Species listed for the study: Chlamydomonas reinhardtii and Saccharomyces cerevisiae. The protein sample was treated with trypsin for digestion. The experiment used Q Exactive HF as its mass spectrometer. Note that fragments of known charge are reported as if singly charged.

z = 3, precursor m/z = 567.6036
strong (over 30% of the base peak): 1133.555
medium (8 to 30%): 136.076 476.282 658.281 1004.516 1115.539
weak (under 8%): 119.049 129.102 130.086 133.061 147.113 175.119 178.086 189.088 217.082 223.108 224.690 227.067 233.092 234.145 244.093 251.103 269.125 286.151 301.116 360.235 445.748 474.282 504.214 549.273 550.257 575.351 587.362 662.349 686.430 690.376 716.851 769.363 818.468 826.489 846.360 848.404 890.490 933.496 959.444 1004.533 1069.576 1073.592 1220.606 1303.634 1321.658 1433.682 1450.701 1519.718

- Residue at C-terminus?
  K (lysine).

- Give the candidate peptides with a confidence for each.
  * YSETSEADKDVNKSK (99%)

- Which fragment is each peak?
  147.113: y1; 234.145: y2; 476.282: y4; 575.351: y5; 690.376: y6; 818.468: y7; 933.496: y8; 1004.533: y9; 1220.606: y11; 1321.658: y12; 1450.701: y13; 769.363: y14++; 251.103: b2; 129.102: y1-H2O; 130.086: y1-NH3; 1303.634: y12-H2O; 1433.682: y13-NH3; 716.851: y13-H2O++; 1519.718: y14-H2O; 233.092: b2-H2O; 223.108: a2; 136.076: immonium Y

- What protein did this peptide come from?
  Pescadillo homolog (NOP7, P53261, Saccharomyces cerevisiae), residues 525 to 539.

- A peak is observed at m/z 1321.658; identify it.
  The ion at m/z 1321.658 is y12, corresponding to the last 12 residues (TSEADKDVNKSK), charge 1+.

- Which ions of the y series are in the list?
  y1, y2, y4, y5, y6, y7, y8, y9, y11, y12, y13 and y14.